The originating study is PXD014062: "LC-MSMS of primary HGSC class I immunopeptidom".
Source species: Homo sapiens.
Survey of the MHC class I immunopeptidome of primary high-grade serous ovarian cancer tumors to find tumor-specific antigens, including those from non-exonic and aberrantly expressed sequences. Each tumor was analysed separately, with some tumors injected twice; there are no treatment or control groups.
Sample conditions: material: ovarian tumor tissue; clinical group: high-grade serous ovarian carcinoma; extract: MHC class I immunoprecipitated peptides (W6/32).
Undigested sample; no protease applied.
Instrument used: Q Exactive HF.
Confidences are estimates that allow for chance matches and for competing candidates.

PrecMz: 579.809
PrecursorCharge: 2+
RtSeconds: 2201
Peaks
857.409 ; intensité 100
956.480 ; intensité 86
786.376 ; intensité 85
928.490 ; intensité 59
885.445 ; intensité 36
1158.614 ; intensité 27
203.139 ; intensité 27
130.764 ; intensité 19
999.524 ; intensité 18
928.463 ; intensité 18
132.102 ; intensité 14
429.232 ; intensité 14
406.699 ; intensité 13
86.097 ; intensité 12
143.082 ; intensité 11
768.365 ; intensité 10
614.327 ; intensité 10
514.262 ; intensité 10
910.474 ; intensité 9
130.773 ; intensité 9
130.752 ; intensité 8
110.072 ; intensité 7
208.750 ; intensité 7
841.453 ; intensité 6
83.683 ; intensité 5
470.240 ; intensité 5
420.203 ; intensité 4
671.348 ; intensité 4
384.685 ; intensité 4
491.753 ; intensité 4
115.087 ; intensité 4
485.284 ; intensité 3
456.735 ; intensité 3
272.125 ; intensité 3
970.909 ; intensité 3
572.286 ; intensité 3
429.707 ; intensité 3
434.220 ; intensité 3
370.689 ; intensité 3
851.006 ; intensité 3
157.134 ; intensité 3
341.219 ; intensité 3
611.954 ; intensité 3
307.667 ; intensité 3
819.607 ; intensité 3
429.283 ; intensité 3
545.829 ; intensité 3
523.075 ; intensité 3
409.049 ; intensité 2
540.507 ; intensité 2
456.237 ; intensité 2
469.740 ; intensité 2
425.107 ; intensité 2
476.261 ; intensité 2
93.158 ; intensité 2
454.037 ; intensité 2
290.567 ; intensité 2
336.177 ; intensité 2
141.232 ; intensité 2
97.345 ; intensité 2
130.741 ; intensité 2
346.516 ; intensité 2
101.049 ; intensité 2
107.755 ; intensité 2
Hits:
1) REKAEGDVAAL (99%)
Modified residues: none
Theoretical neutral mass: 1157.6041 Da
Backbone bonds with an ion: 7 of 10
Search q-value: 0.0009
Protein: Tropomyosin alpha-4 chain (TPM4, P67936)
Protein positions: 42-52
Organism: Homo sapiens
Precursor neutral mass: 1157.603 Da
Marked peaks: 86.097 is L/I immonium | 115.087 is internal AA-CO | 132.102 is y1+ | 143.082 is internal AA | 203.139 is y2+ | 272.125 is internal GDV | 307.667 is b5++ | 336.177 is b6++ | 384.685 is b7-H2O++ | 434.220 is b8-H2O++ | 469.740 is b9-H2O++ | 485.284 is b4+ | 514.262 is b10++ | 614.327 is b5+ | 671.348 is b6+ | 768.365 is b7-H2O+ | 786.376 is b7+ | 885.445 is b8+ | 928.490 is a9+ | 956.480 is b9+ | 1158.614 is parent+